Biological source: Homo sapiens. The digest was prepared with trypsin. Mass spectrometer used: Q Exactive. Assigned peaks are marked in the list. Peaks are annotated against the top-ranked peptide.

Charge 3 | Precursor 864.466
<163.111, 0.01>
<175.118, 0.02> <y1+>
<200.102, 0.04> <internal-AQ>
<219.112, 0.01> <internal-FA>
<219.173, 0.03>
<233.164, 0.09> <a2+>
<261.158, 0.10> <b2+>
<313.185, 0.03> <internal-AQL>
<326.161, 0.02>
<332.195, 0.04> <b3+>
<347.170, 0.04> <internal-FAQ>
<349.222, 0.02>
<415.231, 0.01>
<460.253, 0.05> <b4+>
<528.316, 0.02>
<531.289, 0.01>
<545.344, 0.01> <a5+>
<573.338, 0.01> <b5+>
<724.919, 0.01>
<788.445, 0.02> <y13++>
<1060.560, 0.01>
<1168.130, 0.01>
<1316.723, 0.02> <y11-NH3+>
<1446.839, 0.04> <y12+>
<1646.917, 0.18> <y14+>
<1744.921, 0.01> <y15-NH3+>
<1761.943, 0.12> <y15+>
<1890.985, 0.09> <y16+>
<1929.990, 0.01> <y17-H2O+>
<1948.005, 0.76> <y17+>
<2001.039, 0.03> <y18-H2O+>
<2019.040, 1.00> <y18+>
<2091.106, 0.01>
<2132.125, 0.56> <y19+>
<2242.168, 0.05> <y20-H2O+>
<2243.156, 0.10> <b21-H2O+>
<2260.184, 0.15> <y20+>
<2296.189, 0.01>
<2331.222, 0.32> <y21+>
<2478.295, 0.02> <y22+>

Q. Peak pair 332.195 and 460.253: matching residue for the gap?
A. The gap equals 128.058 and corresponds to glutamine (Q), which has a residue mass of 128.059.

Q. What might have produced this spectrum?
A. LFAQLAGEDAEISAFELQTILRR - very strong, 99%

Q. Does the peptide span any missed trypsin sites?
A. 1; cleavage was missed after R22.

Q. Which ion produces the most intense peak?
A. The annotation at m/z 2019.040 is y18+, which stands for the last 18 residues (AGEDAEISAFELQTILRR), charge 1+.

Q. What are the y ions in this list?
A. y1, y12, y13, y14, y15, y16, y17, y18, y19, y20, y21 and y22.

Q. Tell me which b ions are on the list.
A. b2, b3, b4 and b5.